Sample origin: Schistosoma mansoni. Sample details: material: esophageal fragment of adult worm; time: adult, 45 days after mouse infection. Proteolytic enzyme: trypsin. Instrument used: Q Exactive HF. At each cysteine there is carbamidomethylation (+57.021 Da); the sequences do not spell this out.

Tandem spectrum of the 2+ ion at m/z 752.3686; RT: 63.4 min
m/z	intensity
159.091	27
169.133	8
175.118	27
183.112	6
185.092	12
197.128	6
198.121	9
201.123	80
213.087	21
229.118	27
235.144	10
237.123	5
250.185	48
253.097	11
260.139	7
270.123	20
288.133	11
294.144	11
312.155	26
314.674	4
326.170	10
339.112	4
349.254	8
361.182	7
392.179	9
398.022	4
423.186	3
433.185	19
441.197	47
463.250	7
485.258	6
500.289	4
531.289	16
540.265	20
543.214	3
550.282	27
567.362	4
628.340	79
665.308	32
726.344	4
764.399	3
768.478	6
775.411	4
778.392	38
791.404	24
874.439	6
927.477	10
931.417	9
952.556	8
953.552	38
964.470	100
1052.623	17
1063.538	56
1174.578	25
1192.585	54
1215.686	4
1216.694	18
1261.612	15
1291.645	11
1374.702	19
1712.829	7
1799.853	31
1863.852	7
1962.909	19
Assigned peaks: y5 (463.250) | y6 (550.282) | y7 (665.308) | y8 (778.392) | y9 (964.470) | y10 (1063.538) | y11 (1192.585) | y12 (1291.645) | b2 (213.087) | b3 (312.155) | b4 (441.197) | b5 (540.265) | b6 (726.344) | y2-NH3 (201.123) | y11-H2O (1174.578) | b3-H2O (294.144) | b4-H2O (423.186) | a2 (185.092) | PV-CO internal (169.133) | PV internal (197.128) | VE internal (229.118) | PVE internal (326.170) | imm(W) (159.091)
Candidates:
1. DPVEVWLDSGSTAK (0.99)
Mods: none
Mass error: -1.8 ppm
Intensity explained: 53%
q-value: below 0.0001
Protein: Agenet-like domain-containing protein (A0A3Q0KGB7)
Protein positions: 84-97
Organism: Schistosoma mansoni